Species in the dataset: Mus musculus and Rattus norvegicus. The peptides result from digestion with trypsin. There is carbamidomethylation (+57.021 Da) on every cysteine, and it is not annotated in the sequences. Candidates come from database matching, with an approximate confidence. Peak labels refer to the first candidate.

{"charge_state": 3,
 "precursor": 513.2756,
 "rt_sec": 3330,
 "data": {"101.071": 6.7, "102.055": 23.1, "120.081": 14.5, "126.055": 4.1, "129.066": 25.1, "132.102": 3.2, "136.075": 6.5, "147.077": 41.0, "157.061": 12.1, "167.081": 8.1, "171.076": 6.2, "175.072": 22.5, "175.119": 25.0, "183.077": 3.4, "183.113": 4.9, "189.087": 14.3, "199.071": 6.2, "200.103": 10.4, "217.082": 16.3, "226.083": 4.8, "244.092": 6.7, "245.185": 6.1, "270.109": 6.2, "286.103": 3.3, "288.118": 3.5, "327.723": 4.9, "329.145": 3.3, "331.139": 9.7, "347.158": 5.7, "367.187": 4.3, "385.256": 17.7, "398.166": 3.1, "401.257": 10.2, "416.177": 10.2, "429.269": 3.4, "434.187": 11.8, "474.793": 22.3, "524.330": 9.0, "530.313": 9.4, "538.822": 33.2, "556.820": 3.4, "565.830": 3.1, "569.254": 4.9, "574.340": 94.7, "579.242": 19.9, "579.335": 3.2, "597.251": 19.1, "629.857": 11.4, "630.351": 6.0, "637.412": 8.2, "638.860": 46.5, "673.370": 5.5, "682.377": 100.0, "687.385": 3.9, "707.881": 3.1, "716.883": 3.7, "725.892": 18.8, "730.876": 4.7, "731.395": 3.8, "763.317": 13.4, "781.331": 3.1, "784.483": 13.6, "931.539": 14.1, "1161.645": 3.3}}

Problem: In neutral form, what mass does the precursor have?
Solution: By the relation M = (m/z − 1.00728) × 3, M is 1536.805 Da.

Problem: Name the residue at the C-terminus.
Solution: R (arginine).

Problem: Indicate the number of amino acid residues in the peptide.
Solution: The peptide is 13 residues long.

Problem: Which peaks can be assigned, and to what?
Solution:
682.377  y11²⁺
574.340  y9²⁺
638.860  y10²⁺
147.077  a2
538.822  y8²⁺
175.119  y1
102.055  immonium E
175.072  b2
474.793  y7²⁺
725.892  y12²⁺
385.256  y3
217.082  SE internal
120.081  immonium F
189.087  SE-CO internal
784.483  y6-NH3
157.061  b2-H2O
629.857  y10-H2O²⁺
200.103  AQ internal
416.177  SEAQ internal
401.257  y6²⁺
530.313  y8-NH3²⁺
524.330  y4-NH3
637.412  y5-NH3
244.092  b3-H2O
101.071  immonium Q
270.109  SEA-H2O internal
199.071  SE-H2O internal
630.351  y10-NH3²⁺
673.370  y11-H2O²⁺
327.723  y5²⁺
716.883  y12-H2O²⁺
288.118  SEA internal
329.145  EAQ internal
565.830  y9-NH3²⁺

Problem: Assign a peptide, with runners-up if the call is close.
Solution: SSSEAQFFLRPLR (99%)

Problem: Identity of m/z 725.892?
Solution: The ion at m/z 725.892 is y12²⁺, corresponding to the last 12 residues (SSEAQFFLRPLR), charge 2+.

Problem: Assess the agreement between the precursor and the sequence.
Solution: Error +0.1 ppm vs. calculated m/z 513.2756.